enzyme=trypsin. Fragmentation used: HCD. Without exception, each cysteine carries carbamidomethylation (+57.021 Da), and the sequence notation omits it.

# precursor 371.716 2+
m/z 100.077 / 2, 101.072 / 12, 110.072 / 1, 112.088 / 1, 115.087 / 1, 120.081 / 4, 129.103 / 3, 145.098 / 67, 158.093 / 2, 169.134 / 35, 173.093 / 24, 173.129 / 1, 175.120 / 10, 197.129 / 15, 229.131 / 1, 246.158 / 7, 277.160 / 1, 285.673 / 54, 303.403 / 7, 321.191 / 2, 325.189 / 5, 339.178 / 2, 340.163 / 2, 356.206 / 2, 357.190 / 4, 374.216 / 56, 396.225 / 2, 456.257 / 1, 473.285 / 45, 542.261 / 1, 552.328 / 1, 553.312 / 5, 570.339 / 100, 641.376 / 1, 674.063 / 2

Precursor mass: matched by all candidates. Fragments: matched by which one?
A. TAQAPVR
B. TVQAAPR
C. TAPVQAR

Answer: C

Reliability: 99%
Explained peaks: 570.339 = y5, 145.098 = a2, 374.216 = y3, 285.673 = y5^2, 473.285 = y4, 169.134 = internal-PV-CO, 173.093 = b2, 197.129 = internal-PV, 101.072 = imm Q, 175.120 = y1, 246.158 = y2, 553.312 = y5-NH3, 325.189 = internal-PVQ, 357.190 = y3-NH3, 356.206 = y3-H2O, 321.191 = y6^2, 396.225 = internal-APVQ, 158.093 = y1-NH3, 641.376 = y6, 456.257 = y4-NH3, 229.131 = y2-NH3, 112.088 = imm R-NH3, 277.160 = y5-NH3^2